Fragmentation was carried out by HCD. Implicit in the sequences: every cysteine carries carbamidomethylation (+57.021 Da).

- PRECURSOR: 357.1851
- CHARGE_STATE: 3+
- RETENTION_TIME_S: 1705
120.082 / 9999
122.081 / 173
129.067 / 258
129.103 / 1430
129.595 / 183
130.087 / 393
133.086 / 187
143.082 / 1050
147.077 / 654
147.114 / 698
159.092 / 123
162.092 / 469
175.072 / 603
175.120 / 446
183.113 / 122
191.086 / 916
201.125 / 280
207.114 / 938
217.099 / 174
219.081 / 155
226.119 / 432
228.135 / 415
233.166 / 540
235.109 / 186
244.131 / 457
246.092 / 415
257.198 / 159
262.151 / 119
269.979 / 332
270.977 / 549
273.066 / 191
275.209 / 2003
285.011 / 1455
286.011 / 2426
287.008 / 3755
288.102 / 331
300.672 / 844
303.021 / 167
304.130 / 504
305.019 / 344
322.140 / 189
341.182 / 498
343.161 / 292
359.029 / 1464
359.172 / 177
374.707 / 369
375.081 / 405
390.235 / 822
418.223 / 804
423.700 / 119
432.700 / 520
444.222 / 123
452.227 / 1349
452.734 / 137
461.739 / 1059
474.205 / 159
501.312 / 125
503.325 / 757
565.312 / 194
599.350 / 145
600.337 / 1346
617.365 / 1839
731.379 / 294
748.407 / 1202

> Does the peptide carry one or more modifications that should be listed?
No.

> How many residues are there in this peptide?
The peptide has 9 residues.

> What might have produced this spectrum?
FSSMNLDKK
Conf.: almost certain, 99%
Next best: nothing close

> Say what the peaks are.
F immonium = 120.082, y2 = 275.209, y5 = 617.365, y1-H2O = 129.103, y5-NH3 = 600.337, y6 = 748.407, y8²⁺ = 461.739, a2 = 207.114, int. SM-CO = 191.086, y5-NH3²⁺ = 300.672, y3 = 390.235, y7²⁺ = 418.223, y4 = 503.325, y1 = 147.114, int. SS-CO = 147.077, int. SS = 175.072, b3-H2O = 304.130, int. DK = 244.131, int. MN = 246.092, int. NL = 228.135, y1-NH3 = 130.087, y6²⁺ = 374.707, y6-NH3 = 731.379, int. NLD = 343.161, b3 = 322.140, b2 = 235.109, y2-NH3²⁺ = 129.595, b2-H2O = 217.099, y2-H2O = 257.198, int. MNLD = 474.205, int. SM = 219.081, y5-H2O = 599.350, y8-H2O²⁺ = 452.734

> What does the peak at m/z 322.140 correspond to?
The peak at m/z 322.140 comes from b3, that is, the first 3 residues (FSS), charge 1+.

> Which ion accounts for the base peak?
m/z 120.082: F immonium, the immonium ion of phenylalanine.

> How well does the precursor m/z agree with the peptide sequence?
Referenced to the computed m/z of 357.1831, the error is +5.7 ppm.